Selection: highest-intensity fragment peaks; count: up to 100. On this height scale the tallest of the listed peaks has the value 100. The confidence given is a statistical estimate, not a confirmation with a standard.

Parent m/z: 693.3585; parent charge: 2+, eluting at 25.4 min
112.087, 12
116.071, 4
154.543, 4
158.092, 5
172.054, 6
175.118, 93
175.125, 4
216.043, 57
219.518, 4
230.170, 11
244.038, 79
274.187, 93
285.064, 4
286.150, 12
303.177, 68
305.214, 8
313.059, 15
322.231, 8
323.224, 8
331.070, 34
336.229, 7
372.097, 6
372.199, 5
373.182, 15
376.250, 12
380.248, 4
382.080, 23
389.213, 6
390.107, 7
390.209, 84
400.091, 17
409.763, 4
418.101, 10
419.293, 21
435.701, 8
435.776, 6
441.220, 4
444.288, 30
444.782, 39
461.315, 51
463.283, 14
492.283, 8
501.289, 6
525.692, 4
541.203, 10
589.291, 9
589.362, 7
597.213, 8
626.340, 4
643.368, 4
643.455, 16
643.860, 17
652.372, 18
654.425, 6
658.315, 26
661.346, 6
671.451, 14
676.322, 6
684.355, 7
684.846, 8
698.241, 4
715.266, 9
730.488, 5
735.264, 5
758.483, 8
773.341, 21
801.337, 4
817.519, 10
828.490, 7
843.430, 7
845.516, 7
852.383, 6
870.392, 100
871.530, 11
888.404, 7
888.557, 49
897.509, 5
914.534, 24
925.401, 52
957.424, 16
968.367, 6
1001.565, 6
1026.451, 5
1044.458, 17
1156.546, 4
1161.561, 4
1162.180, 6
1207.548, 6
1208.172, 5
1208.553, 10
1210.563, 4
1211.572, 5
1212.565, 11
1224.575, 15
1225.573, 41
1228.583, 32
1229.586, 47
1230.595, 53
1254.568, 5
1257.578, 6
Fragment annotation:
112.087,imm. R-NH3
158.092,y1-NH3+
175.118,y1+
286.150,y2-NH3+
303.177,y2+
305.214,cleaved tag
372.199,y3-H2O+
373.182,y3-NH3+
390.209,y3+
461.315,b1+
541.203,y4+
643.455,a3+
654.425,b3-NH3+
671.451,b3+
684.355,p-H2O++
684.846,p-NH3++
698.241,y6-NH3+
715.266,y6+
730.488,a4+
758.483,b4+
817.519,a5+
828.490,b5-NH3+
845.516,b5+
925.401,y8+
Candidate peptides:
1. (+304.21)-RPISSC(+47.98)SQR	fairly high, 90%
Formula: C48[13C]7H97N17[15N]2O20S
Theoretical neutral mass: 1384.7054 Da
Mass error: -2.1 ppm
Intensity explained: 30%
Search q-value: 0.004
Taxon: Homo sapiens
Neutral mass: 1384.702 Da

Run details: Sample organism: Homo sapiens. The proteins underwent trypsin digestion. For these measurements the instrument was Orbitrap Exploris 480 and fragmentation was done by HCD.